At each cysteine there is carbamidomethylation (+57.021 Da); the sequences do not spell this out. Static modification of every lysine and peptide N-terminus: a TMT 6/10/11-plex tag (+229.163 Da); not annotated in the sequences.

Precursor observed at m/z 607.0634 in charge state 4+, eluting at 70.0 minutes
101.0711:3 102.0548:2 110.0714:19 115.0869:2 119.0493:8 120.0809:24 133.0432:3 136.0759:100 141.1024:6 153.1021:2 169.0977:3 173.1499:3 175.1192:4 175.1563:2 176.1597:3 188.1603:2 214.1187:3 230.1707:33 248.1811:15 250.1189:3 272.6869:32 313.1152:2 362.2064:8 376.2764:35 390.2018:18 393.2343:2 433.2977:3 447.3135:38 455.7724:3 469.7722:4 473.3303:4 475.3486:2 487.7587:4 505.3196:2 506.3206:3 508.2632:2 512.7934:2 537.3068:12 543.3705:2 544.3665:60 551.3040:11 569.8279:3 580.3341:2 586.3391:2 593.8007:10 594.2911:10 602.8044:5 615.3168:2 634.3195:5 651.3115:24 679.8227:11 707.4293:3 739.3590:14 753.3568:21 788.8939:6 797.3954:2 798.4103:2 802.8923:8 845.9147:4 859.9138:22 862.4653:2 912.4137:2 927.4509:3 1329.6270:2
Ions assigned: y1 +K (376.2764); y2 +A (447.3135); y3 +P (544.3665); y3 2+ (272.6869); y4 +Y (707.4293); b1 +C (390.2018); b3 +PF (634.3195); b6 2+ +PSR (487.7587); b8 2+ +PD (593.8007); b9 2+ +N[Deamidated] (651.3115); b10 2+ +G (679.8227); b11 2+ +F (753.3568); b12 2+ +V (802.8923); b13 2+ +N (859.9138); a1 (362.2064); p-NH3 4+ (602.8044); PA-CO internal (141.1024); PA internal (169.0977); VN internal (214.1187); Imm-F (120.0809); Imm-C(cam) (133.0432); Imm-Y (136.0759); cleaved tag (230.1707)
Assignment: CPFPSRPDN[Deamidated]GFVNYPAK
How sure: high, 95%
Next best: none
Calculated mass: 2424.2302 Da
Mass error: -2.3 ppm
Protein: Beta-2-glycoprotein 1 (APOH, P33703)
Organism: Canis lupus
Measured neutral mass: 2424.224 Da

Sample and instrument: Sample organism: Canis lupus. The sample: material: serum. Digestion: trypsin. MS used: Q Exactive.